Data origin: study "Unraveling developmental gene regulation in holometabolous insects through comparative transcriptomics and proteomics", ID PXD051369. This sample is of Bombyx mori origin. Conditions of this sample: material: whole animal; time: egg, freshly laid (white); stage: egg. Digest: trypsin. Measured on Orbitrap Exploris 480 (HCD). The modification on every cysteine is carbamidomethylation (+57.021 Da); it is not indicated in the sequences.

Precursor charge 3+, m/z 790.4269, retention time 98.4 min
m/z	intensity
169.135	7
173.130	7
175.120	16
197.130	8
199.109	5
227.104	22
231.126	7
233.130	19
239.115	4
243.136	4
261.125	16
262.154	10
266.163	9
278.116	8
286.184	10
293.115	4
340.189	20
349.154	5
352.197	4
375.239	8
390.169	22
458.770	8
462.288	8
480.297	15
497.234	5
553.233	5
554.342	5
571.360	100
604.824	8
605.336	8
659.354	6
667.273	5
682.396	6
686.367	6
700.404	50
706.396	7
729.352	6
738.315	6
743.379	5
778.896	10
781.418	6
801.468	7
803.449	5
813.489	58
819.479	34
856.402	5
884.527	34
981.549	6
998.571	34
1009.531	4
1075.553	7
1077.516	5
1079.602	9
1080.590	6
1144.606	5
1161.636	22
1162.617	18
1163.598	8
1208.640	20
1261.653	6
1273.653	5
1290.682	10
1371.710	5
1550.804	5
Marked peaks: 175.120: y1, 262.154: y2, 375.239: y3, 571.360: y5, 286.184: y5^2+, 700.404: y6, 813.489: y7, 884.527: y8, 998.571: y9, 1161.636: y10, 1290.682: y11, 1550.804: y13, 266.163: b2, 480.297: b4, 706.396: b6, 819.479: b7, 458.770: b8^2+, 1079.602: b9, 1208.640: b10, 604.824: b10^2+, 1371.710: b11, 743.379: b12^2+, 778.896: b13^2+, 682.396: y6-H2O, 981.549: y9-NH3, 1144.606: y10-NH3, 1273.653: y11-NH3, 462.288: b4-H2O, 801.468: b7-H2O, 169.135: int PV-CO, 197.130: int PV, 199.109: int PE-CO, 227.104: int PE, 233.130: int PY-CO, 239.115: int HT, 243.136: int EL, 261.125: int PY, 278.116: int YN, 293.115: int YE, 340.189: int LPE, 349.154: int YNA, 390.169: int PYE, 553.233: int PYEY, 667.273: int PYEYN, 729.352: int PELPYE, 738.315: int PYEYNA
Candidates, best first:
  KHTLPELPYEYNALEPVISR | 0.99
Modifications: none; Monoisotopic mass: 2368.2427 Da; Precursor error: +6.8 ppm; Bonds covered: 15 of 19; Precursor neutral mass: 2368.259 Da; Cleavage: one end was not made by the enzyme